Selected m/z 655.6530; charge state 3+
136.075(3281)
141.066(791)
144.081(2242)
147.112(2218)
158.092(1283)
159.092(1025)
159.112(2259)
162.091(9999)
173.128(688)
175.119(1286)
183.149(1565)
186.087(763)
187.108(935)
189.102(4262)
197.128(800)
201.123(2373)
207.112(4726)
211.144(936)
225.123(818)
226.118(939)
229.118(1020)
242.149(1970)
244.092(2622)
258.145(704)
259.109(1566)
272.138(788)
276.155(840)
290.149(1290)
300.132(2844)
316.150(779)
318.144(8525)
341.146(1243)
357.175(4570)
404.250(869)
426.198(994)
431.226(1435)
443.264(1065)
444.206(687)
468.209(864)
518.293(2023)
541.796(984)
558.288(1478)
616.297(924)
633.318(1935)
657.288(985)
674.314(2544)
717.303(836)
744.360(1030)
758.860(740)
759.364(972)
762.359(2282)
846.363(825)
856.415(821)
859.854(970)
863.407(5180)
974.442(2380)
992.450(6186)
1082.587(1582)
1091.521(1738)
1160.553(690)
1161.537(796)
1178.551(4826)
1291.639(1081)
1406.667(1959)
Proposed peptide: [+42.0106]-FQIQDISVETEDNKEK
Assignment confidence: high
Mods: acetylation on the N-terminus
Chemical formula: C84H133N21O33
Calculated mass: 1963.9375 Da
Share of listed intensity explained: 67%
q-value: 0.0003
Precursor neutral mass: 1963.937 Da
Fragment ions: y1 = 147.112, y2 = 276.155, y3 = 404.250, y4 = 518.293, y5 = 633.318, y6 = 762.359, y7 = 863.407, y8 = 992.450, y9 = 1091.521, y10 = 1178.551, y11 = 1291.639, y12 = 1406.667, b2 = 318.144, b3 = 431.226, b5 = 674.314, y2-H2O = 258.145, y5-NH3 = 616.297, y8-H2O = 974.442, y13-H2O^2 = 758.860, b2-H2O = 300.132, b5-NH3 = 657.288, b7-H2O = 856.415, a1 = 162.091, a2 = 290.149, int(SV-CO) = 159.112, int(IS-CO) = 173.128, int(SV) = 187.108, int(IS) = 201.123, int(DI) = 229.118, int(QI) = 242.149, int(QD) = 244.092, int(DIS) = 316.150, int(IQD) = 357.175, int(QDIS) = 444.206, y13-H2O^2 isotope = 759.364

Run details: Sample organism: Mus musculus. Whole brain lysate pretreated with GDP or GTPγS; anti-Gαo or control IgG crosslinked-bead IP; short SDS-PAGE gel plug, in-gel trypsin digestion; nanoACQUITY UPLC C18, Q Exactive Plus DDA HCD. Experimental condition: material: whole brain lysate immunoprecipitate; treatment: control IgG IP; extract: gel plug in-gel tryptic digest. Digest: trypsin. Precursors were fragmented using HCD; instrument: Q Exactive Plus.